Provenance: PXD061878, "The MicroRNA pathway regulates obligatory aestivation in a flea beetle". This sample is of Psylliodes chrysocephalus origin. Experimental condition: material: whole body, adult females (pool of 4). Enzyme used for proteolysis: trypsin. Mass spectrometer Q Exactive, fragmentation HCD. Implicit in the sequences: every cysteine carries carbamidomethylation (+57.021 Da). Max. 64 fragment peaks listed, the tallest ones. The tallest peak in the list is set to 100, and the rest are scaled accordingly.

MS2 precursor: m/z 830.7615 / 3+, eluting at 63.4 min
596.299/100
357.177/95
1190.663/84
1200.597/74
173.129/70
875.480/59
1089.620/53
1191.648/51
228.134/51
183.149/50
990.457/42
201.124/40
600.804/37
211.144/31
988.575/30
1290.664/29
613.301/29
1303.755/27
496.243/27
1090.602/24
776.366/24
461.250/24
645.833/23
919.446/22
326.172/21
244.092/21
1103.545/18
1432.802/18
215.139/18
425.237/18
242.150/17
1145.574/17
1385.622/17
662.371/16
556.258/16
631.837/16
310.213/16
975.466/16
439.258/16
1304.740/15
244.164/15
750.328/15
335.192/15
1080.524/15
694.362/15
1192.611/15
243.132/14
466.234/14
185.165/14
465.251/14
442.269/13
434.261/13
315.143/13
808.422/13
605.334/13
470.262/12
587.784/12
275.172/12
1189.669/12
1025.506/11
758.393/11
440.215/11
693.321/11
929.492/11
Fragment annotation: y(3) 335.192 | y(4) 466.234 | y(5) 613.301 | y(6) 776.366 | y(8) 990.457 | y(9) 1103.545 | y(10) 1200.597 | y(10)^2 600.804 | y(16)^2 975.466 | y(19)^2 1145.574 | b(2) 201.124 | b(4) 442.269 | b(8) 929.492 | b(8)^2 465.251 | b(10)^2 596.299 | b(11) 1290.664 | b(11)^2 645.833 | b(12)^2 694.362 | b(14)^2 808.422 | y(18)-NH3^2 1080.524 | b(4)-NH3 425.237 | b(10)-NH3^2 587.784 | a(2) 173.129 | int VPI 310.213 | int PID 326.172
Putative peptide: SIIQVHNHFDVPIDVYFMTSK
ID confidence: very likely, 90%
Calculated mass: 2489.2413 Da | Bond coverage: 13 of 20 | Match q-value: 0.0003 | Source protein: Vacuolar protein sorting-associated protein (PSYICH_LOCUS2073, A0A9P0CGT8) | Residues: 2023-2043 | Species: Psylliodes chrysocephalus | Residues the ladder does not order: S1-I2, I3-Q4, H6-H8, F9-D10, T19-K21